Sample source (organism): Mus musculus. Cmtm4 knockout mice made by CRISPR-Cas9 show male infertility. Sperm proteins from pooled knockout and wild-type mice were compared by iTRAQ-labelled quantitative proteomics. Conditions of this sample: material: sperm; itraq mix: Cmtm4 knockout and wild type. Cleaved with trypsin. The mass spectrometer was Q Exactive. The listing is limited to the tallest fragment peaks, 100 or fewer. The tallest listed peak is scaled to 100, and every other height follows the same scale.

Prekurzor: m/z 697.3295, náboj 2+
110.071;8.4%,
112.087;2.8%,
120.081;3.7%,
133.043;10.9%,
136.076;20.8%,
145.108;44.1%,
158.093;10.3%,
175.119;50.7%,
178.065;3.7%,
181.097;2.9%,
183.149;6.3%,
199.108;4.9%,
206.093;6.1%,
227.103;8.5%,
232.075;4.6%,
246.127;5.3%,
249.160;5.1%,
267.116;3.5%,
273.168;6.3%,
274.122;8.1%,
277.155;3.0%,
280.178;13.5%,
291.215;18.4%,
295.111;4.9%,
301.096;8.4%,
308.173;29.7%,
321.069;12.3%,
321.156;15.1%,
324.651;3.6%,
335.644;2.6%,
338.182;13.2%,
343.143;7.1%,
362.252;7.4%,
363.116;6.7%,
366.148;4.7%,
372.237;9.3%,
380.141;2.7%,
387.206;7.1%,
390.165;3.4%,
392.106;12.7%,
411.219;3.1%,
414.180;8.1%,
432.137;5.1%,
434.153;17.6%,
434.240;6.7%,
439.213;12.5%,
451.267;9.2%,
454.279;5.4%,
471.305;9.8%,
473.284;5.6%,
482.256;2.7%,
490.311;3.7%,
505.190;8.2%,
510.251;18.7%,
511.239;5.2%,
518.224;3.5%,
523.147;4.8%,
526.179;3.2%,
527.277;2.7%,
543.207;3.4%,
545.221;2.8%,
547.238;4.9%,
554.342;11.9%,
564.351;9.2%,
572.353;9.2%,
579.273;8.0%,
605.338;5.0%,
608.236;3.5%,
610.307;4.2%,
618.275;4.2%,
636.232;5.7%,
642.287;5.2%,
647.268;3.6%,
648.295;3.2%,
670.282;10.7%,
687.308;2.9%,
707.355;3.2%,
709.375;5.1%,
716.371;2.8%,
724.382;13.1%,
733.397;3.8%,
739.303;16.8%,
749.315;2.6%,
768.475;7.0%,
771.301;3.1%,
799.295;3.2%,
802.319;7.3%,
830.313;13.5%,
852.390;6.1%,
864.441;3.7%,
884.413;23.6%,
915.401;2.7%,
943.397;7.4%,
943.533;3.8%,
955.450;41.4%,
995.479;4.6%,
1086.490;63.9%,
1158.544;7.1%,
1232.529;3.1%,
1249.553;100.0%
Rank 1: [iTRAQ4plex]-YMAC[Carbamidomethyl]C[Carbamidomethyl]LLYR (99%)
Modified residues: an iTRAQ 4-plex tag on the N-terminus, carbamidomethylation on C4 and carbamidomethylation on C5
Calculated mass: 1392.6474 Da
Bonds covered: 8 of 8
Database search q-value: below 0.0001
Measured neutral mass: 1392.644 Da
Matched peaks: imm(R-NH3) at 112.087, imm(C(cam)) at 133.043, imm(Y) at 136.076, cleaved tag at 145.108, y1-NH3+ at 158.093, y1+ at 175.119, a1+ at 280.178, b1+ at 308.173, y2-NH3+ at 321.156, y2+ at 338.182, internal MAC[Carbamidomethyl] at 363.116, internal C[Carbamidomethyl]LL at 387.206, internal AC[Carbamidomethyl]C[Carbamidomethyl] at 392.106, a2+ at 411.219, internal C[Carbamidomethyl]C[Carbamidomethyl]L at 434.153, y3-NH3+ at 434.240, b2+ at 439.213, y3+ at 451.267, a3+ at 482.256, internal AC[Carbamidomethyl]C[Carbamidomethyl]L at 505.190, b3+ at 510.251, internal MAC[Carbamidomethyl]C[Carbamidomethyl] at 523.147, internal C[Carbamidomethyl]C[Carbamidomethyl]LL at 547.238, y4+ at 564.351, a4+ at 642.287, b4+ at 670.282, y5-NH3+ at 707.355, y5+ at 724.382, a5+ at 802.319, b5+ at 830.313, y6+ at 884.413, a6+ at 915.401, b6+ at 943.397, y7+ at 955.450, y8+ at 1086.490